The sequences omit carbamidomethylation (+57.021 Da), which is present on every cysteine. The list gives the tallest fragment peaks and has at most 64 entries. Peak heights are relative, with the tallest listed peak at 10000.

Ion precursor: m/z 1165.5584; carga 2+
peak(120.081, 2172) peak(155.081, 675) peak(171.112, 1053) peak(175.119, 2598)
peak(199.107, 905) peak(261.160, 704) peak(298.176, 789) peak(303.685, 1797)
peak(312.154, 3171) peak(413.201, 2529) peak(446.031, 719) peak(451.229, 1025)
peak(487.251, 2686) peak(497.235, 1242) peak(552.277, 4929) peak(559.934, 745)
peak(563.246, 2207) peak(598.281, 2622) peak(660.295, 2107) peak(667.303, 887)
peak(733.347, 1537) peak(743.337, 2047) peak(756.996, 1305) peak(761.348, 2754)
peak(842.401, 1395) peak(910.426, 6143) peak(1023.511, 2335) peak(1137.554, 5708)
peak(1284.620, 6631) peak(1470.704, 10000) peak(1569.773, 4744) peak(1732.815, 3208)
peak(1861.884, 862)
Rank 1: TPVDGQYVWFNIGSVDTFER
Certainty: 99%
Could also be: none found
Modifications: none
Elemental formula: C107H152N26O33
Intensity explained: 87%
Observed mass: 2329.102 Da
Peak annotations:
peak(120.081, 2172)[imm(F)] peak(155.081, 675)[?] peak(171.112, 1053)[a2+] peak(175.119, 2598)[y1+]
peak(199.107, 905)[b2+] peak(261.160, 704)[?] peak(298.176, 789)[b3+] peak(303.685, 1797)[?]
peak(312.154, 3171)[int PVD] peak(413.201, 2529)[b4+] peak(446.031, 719)[?] peak(451.229, 1025)[y3+]
peak(487.251, 2686)[?] peak(497.235, 1242)[int PVDGQ] peak(552.277, 4929)[y4+] peak(559.934, 745)[?]
peak(563.246, 2207)[?] peak(598.281, 2622)[b6+] peak(660.295, 2107)[int PVDGQY] peak(667.303, 887)[y5+]
peak(733.347, 1537)[a7+] peak(743.337, 2047)[b7-H2O+] peak(756.996, 1305)[?] peak(761.348, 2754)[b7+]
peak(842.401, 1395)[b8-H2O+] peak(910.426, 6143)[y8+] peak(1023.511, 2335)[y9+] peak(1137.554, 5708)[y10+]
peak(1284.620, 6631)[y11+] peak(1470.704, 10000)[y12+] peak(1569.773, 4744)[y13+] peak(1732.815, 3208)[y14+]
peak(1861.884, 862)[b17-H2O+]

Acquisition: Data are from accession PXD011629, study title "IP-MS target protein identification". Conditions of this sample: material: SDS-PAGE gel band of immunoprecipitate; treatment: immunoprecipitation with monoclonal antibody; extract: antibody pull-down, in-gel digest. Proteolysis: trypsin. Frag. method: HCD.